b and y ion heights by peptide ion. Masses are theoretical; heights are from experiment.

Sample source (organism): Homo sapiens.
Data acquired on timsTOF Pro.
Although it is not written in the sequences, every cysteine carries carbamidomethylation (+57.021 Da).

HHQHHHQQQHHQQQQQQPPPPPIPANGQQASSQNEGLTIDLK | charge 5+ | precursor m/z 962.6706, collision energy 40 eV
375.2238:100 (y3);488.3079:59 (y4);565.8062:78 (y10^2);589.3555:67 (y5);759.4611:44 (y7)
985.9926:79 (y19^2);992.9478:63 (b15^2);1002.5466:72 (y9);1056.9771:36 (b16^2);1121.0063:86 (b17^2)
1139.5873:50 (y22^2);1169.5327:57 (b18^2);1188.1136:47 (y23^2);1217.6372:35 (y11);1218.0591:47 (b19^2)
1236.6401:49 (y24^2);1304.6692:20 (y12);1420.1803:44 (b23^2)

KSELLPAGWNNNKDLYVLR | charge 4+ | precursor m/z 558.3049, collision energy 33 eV
288.2030:66 (y2);387.2714:54 (y3);458.2609:100 (b4);571.3450:48 (b5);663.4188:52 (y5)
778.4457:57 (y6);781.9073:98 (y13^2);830.4337:80 (y14^2);906.5407:52 (y7);1020.5837:54 (y8)

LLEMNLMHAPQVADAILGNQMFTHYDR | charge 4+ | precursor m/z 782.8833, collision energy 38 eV
295.6377:79 (y4^2);356.2180:57 (b3);453.2092:54 (y3);487.2585:54 (b4);590.2681:42 (y4)
601.3014:7 (b5);606.2667:60 (y9^2);634.7775:54 (y10^2);639.8203:42 (b11^2);691.3158:73 (y5)
691.3195:100 (y11^2);714.3855:26 (b6);747.8616:43 (y12^2);782.3865:67 (b14^2);783.3801:68 (y13^2)
838.3842:52 (y6);840.8936:54 (y14^2);845.4260:51 (b7);876.4121:46 (y15^2);925.9464:51 (y16^2)
969.4247:6 (y7);982.4849:15 (b8);1038.5020:27 (y18^2);1053.5220:26 (b9);1074.0205:38 (y19^2)
1080.5507:57 (b20^2);1097.4833:60 (y8);1268.5477:46 (y10);1270.1289:49 (b23^2);1278.6333:40 (b11)
1381.6317:20 (y11)

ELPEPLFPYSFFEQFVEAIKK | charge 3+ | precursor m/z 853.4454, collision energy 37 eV
546.3084:46 (y9^2);588.3715:21 (y5);687.4399:38 (y6);818.4245:41 (y13^2);826.4345:26 (b7)
834.5084:32 (y7);866.9509:31 (y14^2);940.4851:50 (y15^2);962.5670:27 (y8);997.0271:32 (y16^2)
1045.5535:100 (y17^2);1110.0748:49 (y18^2);1158.6012:45 (y19^2);1238.6780:17 (y10);1385.7463:6 (y11)

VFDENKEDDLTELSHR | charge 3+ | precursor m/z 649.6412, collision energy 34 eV
512.2939:52 (y4);641.3365:68 (y5);671.8335:100 (y11^2);742.3842:39 (y6);793.3763:52 (y13^2)
850.8897:99 (y14^2);855.4683:46 (y7);924.4240:54 (y15^2);970.4952:45 (y8);1085.5222:38 (y9)
1092.4480:22 (b9);1214.5648:62 (y10)

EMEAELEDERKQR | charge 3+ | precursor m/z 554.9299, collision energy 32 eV
358.7117:39 (y5^2);537.2885:48 (y8^2);601.8098:73 (y9^2);637.3284:100 (y10^2);701.8497:40 (y11^2)
767.3699:29 (y12^2);960.4857:22 (y7)